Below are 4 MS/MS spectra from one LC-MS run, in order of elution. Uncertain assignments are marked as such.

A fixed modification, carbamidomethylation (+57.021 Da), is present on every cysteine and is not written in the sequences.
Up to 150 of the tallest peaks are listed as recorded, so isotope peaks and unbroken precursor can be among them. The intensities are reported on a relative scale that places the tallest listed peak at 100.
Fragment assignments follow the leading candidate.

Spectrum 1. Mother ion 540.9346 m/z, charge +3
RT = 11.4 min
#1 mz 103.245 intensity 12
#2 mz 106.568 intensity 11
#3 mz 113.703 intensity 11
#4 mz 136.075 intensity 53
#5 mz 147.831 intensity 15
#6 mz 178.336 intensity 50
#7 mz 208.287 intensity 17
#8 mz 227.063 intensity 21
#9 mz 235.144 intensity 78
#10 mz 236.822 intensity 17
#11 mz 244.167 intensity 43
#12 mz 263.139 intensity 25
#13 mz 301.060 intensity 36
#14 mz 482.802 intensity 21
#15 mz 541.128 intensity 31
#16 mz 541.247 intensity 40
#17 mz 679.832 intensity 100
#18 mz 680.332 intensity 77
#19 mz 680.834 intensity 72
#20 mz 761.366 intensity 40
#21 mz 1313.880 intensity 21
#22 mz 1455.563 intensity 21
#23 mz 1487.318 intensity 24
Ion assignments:
244.167,y2
679.832,y13++
761.366,y14++
263.139,b2
235.144,a2
136.075,immonium Y
680.332,y13++ isotope
680.834,y13++ 2nd isotope
Likeliest peptide: VYAGAEHNHAAQQPK
Confidence: weak
Alternatives: -
Measured neutral mass: 1619.782 Da

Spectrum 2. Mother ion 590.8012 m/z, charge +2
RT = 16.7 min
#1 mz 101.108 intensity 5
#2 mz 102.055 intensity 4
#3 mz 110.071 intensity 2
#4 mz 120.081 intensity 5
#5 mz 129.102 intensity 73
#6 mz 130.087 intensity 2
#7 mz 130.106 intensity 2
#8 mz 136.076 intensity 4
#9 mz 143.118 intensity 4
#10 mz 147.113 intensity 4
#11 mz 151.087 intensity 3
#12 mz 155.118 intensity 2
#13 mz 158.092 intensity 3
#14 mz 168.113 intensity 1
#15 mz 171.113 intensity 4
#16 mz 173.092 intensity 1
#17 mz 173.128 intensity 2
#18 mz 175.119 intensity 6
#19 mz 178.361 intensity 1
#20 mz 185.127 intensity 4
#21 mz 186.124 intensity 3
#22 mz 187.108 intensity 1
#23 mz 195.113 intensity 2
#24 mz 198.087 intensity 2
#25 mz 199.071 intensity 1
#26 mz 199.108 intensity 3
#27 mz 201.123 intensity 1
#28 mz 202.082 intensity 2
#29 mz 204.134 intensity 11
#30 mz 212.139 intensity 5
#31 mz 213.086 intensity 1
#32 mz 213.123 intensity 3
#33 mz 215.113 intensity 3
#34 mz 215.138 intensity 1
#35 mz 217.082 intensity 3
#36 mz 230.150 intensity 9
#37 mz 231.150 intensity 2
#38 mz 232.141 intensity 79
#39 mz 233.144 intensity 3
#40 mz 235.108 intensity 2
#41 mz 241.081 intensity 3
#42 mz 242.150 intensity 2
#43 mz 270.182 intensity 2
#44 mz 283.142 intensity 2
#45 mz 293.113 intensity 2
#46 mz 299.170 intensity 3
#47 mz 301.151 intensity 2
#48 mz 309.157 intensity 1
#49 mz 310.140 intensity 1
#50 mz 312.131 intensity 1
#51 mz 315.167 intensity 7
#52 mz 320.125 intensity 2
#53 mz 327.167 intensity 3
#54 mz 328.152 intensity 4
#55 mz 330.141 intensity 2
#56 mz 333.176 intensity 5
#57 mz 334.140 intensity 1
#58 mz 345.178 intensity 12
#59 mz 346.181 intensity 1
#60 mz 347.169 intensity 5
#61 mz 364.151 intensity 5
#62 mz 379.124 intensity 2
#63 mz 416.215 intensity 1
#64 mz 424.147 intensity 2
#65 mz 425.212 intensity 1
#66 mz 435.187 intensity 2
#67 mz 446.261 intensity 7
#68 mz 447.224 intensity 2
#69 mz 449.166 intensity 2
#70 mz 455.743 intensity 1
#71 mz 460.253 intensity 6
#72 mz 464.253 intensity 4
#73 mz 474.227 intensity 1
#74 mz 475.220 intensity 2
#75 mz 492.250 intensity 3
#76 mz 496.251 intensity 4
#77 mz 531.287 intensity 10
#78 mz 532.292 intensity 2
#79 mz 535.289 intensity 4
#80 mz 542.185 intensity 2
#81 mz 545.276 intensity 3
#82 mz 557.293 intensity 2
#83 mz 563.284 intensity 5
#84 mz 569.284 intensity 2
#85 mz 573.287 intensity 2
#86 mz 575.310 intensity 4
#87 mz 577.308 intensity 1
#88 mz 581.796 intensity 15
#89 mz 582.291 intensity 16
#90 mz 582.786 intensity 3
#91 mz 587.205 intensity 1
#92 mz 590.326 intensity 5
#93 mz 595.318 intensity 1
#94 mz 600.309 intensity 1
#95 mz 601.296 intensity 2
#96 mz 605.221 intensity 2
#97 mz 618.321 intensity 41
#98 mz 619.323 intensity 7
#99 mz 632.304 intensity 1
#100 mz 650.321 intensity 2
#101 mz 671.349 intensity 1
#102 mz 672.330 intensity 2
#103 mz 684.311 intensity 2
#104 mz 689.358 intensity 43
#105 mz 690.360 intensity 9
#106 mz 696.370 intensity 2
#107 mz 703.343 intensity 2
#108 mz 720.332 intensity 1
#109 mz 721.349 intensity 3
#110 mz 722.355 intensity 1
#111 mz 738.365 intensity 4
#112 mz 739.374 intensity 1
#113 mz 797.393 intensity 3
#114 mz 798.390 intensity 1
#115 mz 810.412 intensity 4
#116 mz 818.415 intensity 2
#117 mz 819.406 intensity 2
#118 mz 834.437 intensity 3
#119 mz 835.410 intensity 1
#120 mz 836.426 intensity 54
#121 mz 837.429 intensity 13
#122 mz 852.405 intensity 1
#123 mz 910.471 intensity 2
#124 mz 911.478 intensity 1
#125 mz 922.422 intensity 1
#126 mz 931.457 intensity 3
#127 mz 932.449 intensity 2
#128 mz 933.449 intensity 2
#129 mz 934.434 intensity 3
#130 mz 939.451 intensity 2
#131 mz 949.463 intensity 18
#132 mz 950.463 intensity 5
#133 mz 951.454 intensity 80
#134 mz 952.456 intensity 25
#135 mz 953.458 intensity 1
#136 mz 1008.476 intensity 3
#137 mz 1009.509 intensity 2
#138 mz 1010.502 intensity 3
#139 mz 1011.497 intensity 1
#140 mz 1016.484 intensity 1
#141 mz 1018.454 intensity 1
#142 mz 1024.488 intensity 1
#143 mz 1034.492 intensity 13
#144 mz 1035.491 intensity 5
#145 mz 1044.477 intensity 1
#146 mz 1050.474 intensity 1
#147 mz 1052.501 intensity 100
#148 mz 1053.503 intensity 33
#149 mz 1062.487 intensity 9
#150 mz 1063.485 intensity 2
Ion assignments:
175.119,y1
232.141,y2
347.169,y3
460.253,y4
531.287,y5
618.321,y6
689.358,y7
836.426,y8
951.454,y9
1052.501,y10
230.150,b2
345.178,b3
492.250,b4
563.284,b5
650.321,b6
721.349,b7
834.437,b8
949.463,b9
158.092,y1-NH3
215.113,y2-NH3
330.141,y3-NH3
600.309,y6-H2O
601.296,y6-NH3
301.151,y6-NH3++
671.349,y7-H2O
672.330,y7-NH3
818.415,y8-H2O
819.406,y8-NH3
933.449,y9-H2O
934.434,y9-NH3
1034.492,y10-H2O
212.139,b2-H2O
213.123,b2-NH3
327.167,b3-H2O
328.152,b3-NH3
475.220,b4-NH3
545.276,b5-H2O
632.304,b6-H2O
703.343,b7-H2O
931.457,b9-H2O
101.108,a1
464.253,a4
535.289,a5
581.796,parent-H2O++
582.291,parent-NH3++
185.127,AL internal
199.071,TD-H2O internal
217.082,TD internal
334.140,DFA internal
364.151,TDF internal
435.187,TDFA internal
120.081,immonium F
233.144,y2 isotope
346.181,b3 isotope
532.292,y5 isotope
619.323,y6 isotope
690.360,y7 isotope
722.355,b7 isotope
837.429,y8 isotope
950.463,b9 isotope
952.456,y9 isotope
953.458,y9 2nd isotope
1035.491,y10-H2O isotope
1053.503,y10 isotope
Likeliest peptide: KTDFASALDGR
Confidence: very strong
Alternatives: -
Elemental formula: C50H81N15O18
Calculated monoisotopic mass: 1179.5884 Da
Measured neutral mass: 1179.588 Da

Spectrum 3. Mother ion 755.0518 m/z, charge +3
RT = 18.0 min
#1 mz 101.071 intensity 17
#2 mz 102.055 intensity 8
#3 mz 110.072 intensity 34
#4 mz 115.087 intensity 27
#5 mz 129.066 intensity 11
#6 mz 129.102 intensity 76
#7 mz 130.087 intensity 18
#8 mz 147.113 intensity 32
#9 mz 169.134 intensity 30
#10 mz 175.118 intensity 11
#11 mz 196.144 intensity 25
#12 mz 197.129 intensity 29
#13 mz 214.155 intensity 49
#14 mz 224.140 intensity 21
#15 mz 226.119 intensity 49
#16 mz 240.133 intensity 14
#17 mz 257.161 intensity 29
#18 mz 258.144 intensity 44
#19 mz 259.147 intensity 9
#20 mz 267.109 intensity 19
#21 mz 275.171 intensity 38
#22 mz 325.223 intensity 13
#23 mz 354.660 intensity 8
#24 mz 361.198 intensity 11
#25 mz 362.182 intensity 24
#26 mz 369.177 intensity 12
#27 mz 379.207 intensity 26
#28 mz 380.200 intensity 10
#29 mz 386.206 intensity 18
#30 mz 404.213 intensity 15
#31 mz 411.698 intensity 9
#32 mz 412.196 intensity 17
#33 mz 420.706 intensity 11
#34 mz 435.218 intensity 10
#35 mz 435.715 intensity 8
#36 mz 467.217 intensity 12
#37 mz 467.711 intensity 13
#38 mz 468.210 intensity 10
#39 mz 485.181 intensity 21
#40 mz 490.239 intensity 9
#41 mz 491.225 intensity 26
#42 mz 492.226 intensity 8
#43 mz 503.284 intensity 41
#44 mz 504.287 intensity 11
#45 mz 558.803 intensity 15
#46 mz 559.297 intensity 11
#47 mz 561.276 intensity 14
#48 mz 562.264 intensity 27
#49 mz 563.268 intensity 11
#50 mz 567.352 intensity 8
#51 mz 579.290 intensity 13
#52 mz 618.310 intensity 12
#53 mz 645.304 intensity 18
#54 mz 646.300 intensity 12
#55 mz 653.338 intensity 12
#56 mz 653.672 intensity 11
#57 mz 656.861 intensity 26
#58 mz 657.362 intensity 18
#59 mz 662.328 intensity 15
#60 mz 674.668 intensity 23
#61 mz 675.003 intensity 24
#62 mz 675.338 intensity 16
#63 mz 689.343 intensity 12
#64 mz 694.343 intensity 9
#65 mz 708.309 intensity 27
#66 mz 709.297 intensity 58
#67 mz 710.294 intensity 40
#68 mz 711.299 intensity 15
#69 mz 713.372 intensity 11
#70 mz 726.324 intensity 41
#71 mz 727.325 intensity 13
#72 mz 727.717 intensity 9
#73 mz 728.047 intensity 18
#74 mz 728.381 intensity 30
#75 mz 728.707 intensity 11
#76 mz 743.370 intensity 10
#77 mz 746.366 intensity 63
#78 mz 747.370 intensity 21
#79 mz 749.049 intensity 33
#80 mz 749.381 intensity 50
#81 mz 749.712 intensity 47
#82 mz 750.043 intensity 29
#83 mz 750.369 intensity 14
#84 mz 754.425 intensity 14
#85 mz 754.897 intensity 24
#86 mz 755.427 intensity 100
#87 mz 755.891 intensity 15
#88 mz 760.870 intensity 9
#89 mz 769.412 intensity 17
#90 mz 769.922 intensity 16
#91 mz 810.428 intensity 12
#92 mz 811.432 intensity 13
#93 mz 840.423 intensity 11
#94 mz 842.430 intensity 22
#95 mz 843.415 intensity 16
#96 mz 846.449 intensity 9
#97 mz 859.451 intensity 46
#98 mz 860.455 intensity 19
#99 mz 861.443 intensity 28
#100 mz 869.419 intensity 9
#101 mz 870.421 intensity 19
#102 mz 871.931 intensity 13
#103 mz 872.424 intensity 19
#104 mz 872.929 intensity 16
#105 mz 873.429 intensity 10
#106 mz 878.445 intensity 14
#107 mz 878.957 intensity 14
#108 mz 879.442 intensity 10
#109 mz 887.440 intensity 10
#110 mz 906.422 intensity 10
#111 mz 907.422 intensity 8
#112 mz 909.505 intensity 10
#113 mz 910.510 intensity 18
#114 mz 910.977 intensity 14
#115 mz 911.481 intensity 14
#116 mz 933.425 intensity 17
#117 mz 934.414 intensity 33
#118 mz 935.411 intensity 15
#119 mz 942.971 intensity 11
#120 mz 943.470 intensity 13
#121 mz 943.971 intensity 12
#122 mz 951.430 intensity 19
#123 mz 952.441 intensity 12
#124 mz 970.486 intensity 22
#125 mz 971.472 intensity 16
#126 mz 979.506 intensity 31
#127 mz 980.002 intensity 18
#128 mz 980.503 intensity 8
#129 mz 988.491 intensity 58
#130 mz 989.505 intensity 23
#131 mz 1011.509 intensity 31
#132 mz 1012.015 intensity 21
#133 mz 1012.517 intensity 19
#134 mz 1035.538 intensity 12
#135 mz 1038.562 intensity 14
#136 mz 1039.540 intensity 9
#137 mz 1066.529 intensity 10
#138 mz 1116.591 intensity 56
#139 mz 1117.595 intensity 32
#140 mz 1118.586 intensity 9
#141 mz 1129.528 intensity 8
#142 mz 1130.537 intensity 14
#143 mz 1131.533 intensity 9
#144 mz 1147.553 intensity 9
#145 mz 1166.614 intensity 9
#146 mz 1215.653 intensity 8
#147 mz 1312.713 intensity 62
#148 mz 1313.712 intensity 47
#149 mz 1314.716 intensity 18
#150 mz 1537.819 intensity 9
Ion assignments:
147.113,y1
275.171,y2
404.213,y3
503.284,y4
618.310,y5
689.343,y6
746.366,y7
859.451,y8
988.491,y9
1116.591,y10
558.803,y10++
1215.653,y11
1312.713,y12
656.861,y12++
1537.819,y14
769.412,y14++
878.445,y16++
942.971,y17++
1011.509,y18++
674.668,y18+++
379.207,b3
579.290,b5
726.324,b6
412.196,b7++
951.430,b8
1147.553,b10
129.102,y1-H2O
130.087,y1-NH3
257.161,y2-H2O
258.144,y2-NH3
386.206,y3-H2O
842.430,y8-NH3
970.486,y9-H2O
971.472,y9-NH3
846.449,y16-CH4SO++
910.977,y17-CH4SO++
979.506,y18-CH4SO++
224.140,b2-H2O
361.198,b3-H2O
362.182,b3-NH3
490.239,b4-H2O
491.225,b4-NH3
561.276,b5-H2O
562.264,b5-NH3
662.328,b6-CH4SO
708.309,b6-H2O
709.297,b6-NH3
354.660,b6-H2O++
887.440,b8-CH4SO
933.425,b8-H2O
934.414,b8-NH3
467.217,b8-H2O++
467.711,b8-NH3++
1129.528,b10-H2O
1130.537,b10-NH3
694.343,b12-NH3++
871.931,b16-H2O++
872.424,b16-NH3++
101.071,a1
214.155,a2
749.049,parent-H2O+++
749.381,parent-NH3+++
129.066,GA internal
169.134,PV-CO internal
197.129,PV internal
226.119,PQ internal
267.109,HE internal
325.223,PVK internal
485.181,HEAM(ox) internal
567.352,PVKEL internal
102.055,immonium E
110.072,immonium H
259.147,y2-NH3 isotope
468.210,b8-NH3++ isotope
492.226,b4-NH3 isotope
504.287,y4 isotope
563.268,b5-NH3 isotope
657.362,y12++ isotope
675.003,y18+++ isotope
675.338,y18+++ 2nd isotope
710.294,b6-NH3 isotope
711.299,b6-NH3 2nd isotope
727.325,b6 isotope
747.370,y7 isotope
749.712,parent-NH3+++ isotope
750.043,parent-NH3+++ 2nd isotope
860.455,y8 isotope
872.929,b16-NH3++ isotope
873.429,b16-NH3++ 2nd isotope
911.481,y17-CH4SO++ isotope
935.411,b8-NH3 isotope
943.470,y17++ isotope
943.971,y17++ 2nd isotope
952.441,b8 isotope
980.002,y18-CH4SO++ isotope
980.503,y18-CH4SO++ 2nd isotope
1012.015,y18++ isotope
1012.517,y18++ 2nd isotope
1117.595,y10 isotope
1131.533,b10-NH3 isotope
1313.712,y12 isotope
1314.716,y12 2nd isotope
Likeliest peptide: QIHEAM(ox)PQPVKELGADVEQK
Confidence: very strong
Alternatives: -
Elemental formula: C97H159N27O33S
Calculated monoisotopic mass: 2262.1314 Da
Measured neutral mass: 2262.134 Da

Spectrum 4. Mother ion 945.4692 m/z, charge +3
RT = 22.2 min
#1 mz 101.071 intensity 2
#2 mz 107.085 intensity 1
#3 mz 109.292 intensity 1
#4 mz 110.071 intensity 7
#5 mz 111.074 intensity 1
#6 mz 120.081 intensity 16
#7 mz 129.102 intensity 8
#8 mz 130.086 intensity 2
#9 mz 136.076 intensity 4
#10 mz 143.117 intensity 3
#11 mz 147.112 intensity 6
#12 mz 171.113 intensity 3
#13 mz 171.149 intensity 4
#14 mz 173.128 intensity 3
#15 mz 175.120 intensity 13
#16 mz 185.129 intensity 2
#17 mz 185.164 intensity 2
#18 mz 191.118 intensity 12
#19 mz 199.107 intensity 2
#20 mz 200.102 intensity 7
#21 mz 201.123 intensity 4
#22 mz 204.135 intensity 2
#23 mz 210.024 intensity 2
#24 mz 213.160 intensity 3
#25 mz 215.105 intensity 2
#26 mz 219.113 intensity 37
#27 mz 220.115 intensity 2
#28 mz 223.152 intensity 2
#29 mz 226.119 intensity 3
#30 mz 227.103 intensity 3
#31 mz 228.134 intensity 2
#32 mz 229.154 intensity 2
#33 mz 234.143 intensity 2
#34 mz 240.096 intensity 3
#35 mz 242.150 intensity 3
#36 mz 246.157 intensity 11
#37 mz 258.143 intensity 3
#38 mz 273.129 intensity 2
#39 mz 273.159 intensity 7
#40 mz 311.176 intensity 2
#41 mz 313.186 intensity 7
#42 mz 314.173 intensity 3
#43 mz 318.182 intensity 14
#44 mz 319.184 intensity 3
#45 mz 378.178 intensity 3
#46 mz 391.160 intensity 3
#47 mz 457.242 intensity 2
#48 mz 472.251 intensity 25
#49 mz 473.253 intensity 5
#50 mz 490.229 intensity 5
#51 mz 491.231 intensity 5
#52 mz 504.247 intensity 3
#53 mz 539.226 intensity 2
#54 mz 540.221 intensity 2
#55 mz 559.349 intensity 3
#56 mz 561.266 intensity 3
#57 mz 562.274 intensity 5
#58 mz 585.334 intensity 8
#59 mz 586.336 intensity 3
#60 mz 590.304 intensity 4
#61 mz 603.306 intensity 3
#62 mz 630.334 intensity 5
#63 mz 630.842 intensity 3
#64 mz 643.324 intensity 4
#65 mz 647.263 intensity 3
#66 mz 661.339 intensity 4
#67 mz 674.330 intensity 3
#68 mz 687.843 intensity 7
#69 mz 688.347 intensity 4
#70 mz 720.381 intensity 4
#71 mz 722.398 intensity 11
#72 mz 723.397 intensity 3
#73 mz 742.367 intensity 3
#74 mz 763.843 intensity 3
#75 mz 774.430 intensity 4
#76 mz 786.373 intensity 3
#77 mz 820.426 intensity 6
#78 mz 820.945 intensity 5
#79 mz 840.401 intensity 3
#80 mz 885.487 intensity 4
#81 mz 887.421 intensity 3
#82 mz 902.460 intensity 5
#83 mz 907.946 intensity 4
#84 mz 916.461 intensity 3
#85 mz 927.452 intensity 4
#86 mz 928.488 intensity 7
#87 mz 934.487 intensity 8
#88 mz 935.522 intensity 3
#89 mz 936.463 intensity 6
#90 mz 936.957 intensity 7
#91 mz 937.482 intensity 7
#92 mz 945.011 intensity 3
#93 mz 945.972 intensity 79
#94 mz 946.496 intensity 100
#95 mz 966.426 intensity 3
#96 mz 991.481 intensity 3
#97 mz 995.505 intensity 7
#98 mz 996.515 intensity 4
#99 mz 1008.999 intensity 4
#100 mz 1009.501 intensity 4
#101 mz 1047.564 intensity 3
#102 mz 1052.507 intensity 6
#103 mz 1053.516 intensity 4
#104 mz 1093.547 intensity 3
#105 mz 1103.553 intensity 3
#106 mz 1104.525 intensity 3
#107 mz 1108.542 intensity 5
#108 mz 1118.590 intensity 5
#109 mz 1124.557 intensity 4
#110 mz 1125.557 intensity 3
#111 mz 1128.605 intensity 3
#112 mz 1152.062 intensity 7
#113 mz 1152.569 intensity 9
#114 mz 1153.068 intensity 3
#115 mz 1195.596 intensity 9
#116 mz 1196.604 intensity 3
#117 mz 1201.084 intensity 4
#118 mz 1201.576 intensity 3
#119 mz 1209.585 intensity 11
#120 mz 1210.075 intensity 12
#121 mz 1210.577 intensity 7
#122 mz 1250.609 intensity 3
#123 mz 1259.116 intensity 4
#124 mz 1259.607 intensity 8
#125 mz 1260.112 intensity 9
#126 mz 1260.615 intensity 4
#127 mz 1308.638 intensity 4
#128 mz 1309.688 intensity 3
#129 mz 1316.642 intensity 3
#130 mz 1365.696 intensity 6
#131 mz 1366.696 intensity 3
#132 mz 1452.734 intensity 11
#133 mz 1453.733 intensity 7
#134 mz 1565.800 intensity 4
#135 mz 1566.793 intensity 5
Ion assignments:
175.120,y1
246.157,y2
472.251,y4
585.334,y5
722.398,y6
995.505,y8
1124.557,y9
1195.596,y10
1365.696,y12
1452.734,y13
1565.800,y14
1008.999,y18++
1052.507,y19++
1152.062,y21++
1209.585,y22++
1259.116,y23++
1308.638,y24++
219.113,b2
318.182,b3
603.306,b6
1201.084,y22-NH3++
1250.609,y23-NH3++
191.118,a2
143.117,AV-CO internal
171.113,AV internal
173.128,LS-CO internal
185.129,LA internal
199.107,PE-CO internal
200.102,AQ internal
201.123,LS internal
215.105,VD internal
227.103,PE internal
242.150,GLA internal
258.143,LSG internal
314.173,VVD internal
540.221,ECLH internal
101.071,immonium Q
110.071,immonium H
120.081,immonium F
111.074,immonium H isotope
220.115,b2 isotope
319.184,b3 isotope
473.253,y4 isotope
586.336,y5 isotope
723.397,y6 isotope
996.515,y8 isotope
1009.501,y18++ isotope
1125.557,y9 isotope
1152.569,y21++ isotope
1153.068,y21++ 2nd isotope
1196.604,y10 isotope
1201.576,y22-NH3++ isotope
1259.607,y23++ isotope
1260.112,y23++ 2nd isotope
1260.615,y23++ 3rd isotope
1366.696,y12 isotope
1453.733,y13 isotope
1566.793,y14 isotope
Likeliest peptide: FAVVDAQSGEQHLSGLAECLHLPEAR
Confidence: very strong
Alternatives: -
Elemental formula: C122H192N36O40S
Calculated monoisotopic mass: 2833.3817 Da
Measured neutral mass: 2833.386 Da

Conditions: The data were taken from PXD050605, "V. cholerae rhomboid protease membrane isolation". The specimen is from Vibrio cholerae O1 biovar El Tor str. N16961. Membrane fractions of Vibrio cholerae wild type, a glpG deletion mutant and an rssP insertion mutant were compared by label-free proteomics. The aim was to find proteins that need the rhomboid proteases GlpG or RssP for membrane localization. Cells lysed by French Press, membranes pelleted by ultracentrifugation, SDS-PAGE gel cut into 10 bands, in-gel trypsin digestion, nanoLC-MS/MS on Orbitrap Fusion Lumos, data-dependent acquisition. Sample details: strain: N16961; material: membrane fraction; fraction: gel band 10. The proteins underwent trypsin digestion. These spectra were measured on Orbitrap Fusion Lumos.